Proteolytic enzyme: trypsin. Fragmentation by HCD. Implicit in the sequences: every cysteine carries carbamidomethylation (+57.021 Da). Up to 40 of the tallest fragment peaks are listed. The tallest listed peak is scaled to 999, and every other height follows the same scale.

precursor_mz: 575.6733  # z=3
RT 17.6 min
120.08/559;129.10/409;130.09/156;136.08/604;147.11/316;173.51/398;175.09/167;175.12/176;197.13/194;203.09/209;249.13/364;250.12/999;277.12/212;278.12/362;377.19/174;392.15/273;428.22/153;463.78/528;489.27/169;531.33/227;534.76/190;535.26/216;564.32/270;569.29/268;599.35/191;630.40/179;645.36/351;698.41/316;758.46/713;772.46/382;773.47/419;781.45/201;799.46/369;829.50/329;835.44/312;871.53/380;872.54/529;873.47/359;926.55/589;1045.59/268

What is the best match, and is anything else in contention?
KLEDLVTPAGAVDLKR (secure, 99%)

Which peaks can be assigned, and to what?
- y1, 175.12
- y9^2+, 463.78
- y4, 531.33
- b5, 599.35
- y5, 630.40
- b6, 698.41
- y7, 758.46
- b7-H2O, 781.45
- b7, 799.46
- y8, 829.50
- y9, 926.55

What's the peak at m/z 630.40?
The identity of the m/z 630.40 peak is y5: the last 5 residues (VDLKR), charge 1+.

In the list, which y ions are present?
y1, y4, y5, y7, y8 and y9.

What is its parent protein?
Sulfite reductase [NADPH] flavoprotein component (MET10, P39692), residues 766 to 781.